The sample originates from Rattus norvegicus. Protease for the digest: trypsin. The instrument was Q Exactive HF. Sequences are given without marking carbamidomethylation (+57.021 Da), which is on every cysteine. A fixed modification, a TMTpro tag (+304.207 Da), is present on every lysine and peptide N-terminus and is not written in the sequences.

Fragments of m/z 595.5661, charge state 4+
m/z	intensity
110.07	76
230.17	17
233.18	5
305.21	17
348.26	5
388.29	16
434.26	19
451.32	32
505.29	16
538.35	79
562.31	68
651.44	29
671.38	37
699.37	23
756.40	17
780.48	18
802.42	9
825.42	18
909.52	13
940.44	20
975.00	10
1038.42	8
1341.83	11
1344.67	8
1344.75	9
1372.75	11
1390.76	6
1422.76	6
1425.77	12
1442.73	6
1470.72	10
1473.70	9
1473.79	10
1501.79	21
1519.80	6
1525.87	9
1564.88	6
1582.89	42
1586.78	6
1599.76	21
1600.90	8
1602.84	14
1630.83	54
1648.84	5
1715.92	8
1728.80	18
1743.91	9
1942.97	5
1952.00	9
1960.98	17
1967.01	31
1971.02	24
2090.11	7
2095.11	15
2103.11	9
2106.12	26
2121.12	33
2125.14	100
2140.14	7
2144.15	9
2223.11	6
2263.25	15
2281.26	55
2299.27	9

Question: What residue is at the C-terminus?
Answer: Lysine (K)

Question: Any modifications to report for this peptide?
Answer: Yes; phosphorylation on S6.

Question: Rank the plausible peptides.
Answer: EAGHGS[+79.9663]DKEEISK, 0.99

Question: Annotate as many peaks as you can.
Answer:
451.32,y1
538.35,y2
651.44,y3
780.48,y4
909.52,y5
1341.83,y6
434.26,b1
505.29,b2
562.31,b3
699.37,b4
756.40,b5
1038.42,b7
1470.72,b8
1599.76,b9
1728.80,b10
1525.87,y8-98
1582.89,y9-98
825.42,b6-98
940.44,b7-98
1372.75,b8-98
1501.79,b9-98
1630.83,b10-98
1743.91,b11-98
671.38,a4
1442.73,a8
110.07,Imm-H
305.21,whole tag